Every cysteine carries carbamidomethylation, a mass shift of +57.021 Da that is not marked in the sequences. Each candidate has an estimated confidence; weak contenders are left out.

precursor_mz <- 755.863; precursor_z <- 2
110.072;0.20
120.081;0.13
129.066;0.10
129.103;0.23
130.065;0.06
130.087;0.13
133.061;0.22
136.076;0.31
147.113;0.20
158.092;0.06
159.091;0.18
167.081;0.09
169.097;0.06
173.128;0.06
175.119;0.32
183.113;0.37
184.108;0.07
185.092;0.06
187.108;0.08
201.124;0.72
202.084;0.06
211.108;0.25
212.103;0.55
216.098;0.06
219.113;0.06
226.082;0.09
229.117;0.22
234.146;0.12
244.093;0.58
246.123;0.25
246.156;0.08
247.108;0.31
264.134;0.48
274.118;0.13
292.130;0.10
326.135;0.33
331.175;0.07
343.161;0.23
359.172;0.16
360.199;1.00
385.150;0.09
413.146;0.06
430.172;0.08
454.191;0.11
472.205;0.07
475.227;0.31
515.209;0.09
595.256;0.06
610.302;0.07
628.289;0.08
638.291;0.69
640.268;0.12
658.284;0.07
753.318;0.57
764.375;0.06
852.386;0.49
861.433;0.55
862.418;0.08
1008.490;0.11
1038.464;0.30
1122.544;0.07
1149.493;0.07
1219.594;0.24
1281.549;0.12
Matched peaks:
y1: 147.113
y2: 234.146
y7: 764.375
y8: 861.433
y9: 1008.490
y10: 1122.544
y11: 1219.594
y11^2+: 610.302
b2: 292.130
y1-H2O: 129.103
y1-NH3: 130.087
b2-H2O: 274.118
a2: 264.134
int(PNF): 359.172
int(PSSNE): 515.209
imm. F: 120.081
imm. Y: 136.076
Leading candidate: QYPNFPSSNEISK, almost certain, 99%
Formula: C67H99N17O23 | Theoretical neutral mass: 1509.7100 Da | Backbone bonds with an ion: 7 of 12 | Protein match: Structural maintenance of chromosomes protein 4 (smc-4, Q20060) | Position in protein: 1412-1424 | Protein's organism: Caenorhabditis elegans | Neutral mass: 1509.711 Da

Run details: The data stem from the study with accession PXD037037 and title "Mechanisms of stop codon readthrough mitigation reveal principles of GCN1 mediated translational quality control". The study covers Caenorhabditis elegans and Homo sapiens. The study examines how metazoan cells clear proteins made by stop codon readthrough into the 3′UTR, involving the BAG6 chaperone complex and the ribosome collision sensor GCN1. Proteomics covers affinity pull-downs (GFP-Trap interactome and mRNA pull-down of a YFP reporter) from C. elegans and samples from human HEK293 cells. Proteins were cut into peptides with trypsin. Acquisition details: instrument Q Exactive HF, fragmentation HCD.